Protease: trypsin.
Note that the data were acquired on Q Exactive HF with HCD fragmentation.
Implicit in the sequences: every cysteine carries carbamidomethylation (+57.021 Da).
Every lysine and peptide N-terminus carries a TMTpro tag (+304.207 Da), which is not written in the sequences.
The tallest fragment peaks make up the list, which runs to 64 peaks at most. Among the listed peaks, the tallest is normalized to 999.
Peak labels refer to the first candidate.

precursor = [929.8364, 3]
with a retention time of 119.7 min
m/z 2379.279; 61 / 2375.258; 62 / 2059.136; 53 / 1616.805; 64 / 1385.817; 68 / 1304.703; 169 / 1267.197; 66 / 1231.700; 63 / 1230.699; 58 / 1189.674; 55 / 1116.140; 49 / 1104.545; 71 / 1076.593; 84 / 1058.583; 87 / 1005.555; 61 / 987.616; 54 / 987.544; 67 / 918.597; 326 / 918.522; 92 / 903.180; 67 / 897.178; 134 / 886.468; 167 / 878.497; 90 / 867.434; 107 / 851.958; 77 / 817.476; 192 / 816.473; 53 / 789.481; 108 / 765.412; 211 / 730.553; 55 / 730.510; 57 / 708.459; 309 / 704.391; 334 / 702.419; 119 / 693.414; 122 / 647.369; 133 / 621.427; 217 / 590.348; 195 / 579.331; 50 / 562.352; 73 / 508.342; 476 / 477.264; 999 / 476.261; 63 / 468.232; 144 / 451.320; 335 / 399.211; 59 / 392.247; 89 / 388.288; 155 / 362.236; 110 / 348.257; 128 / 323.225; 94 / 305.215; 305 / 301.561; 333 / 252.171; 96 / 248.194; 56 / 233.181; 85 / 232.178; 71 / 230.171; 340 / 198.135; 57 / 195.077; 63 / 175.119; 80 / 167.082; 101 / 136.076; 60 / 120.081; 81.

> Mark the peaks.
  451.320 y1
  508.342 y2
  621.427 y3
  708.459 y4
  918.597 y6
  362.236 b1
  477.264 b2
  590.348 b3
  647.369 b4
  704.391 b5
  817.476 b6
  918.522 b7
  1005.555 b8
  1076.593 b9
  1189.674 b10
  1304.703 b11
  851.958 b14^2
  987.616 y7-H3PO4
  1385.817 y10-H3PO4
  693.414 y10-H3PO4^2
  987.544 b8-H2O
  1058.583 b9-H2O
  886.468 b15-H3PO4^2
  562.352 a3
  789.481 a6
  897.178 precursor-H3PO4^3
  399.211 internal NQR
  305.215 tag ion

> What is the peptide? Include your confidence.
1) GDIGGLTSALDNQRS(+79.97)PLSLGK	high

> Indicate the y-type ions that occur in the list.
y1, y2, y3, y4 and y6.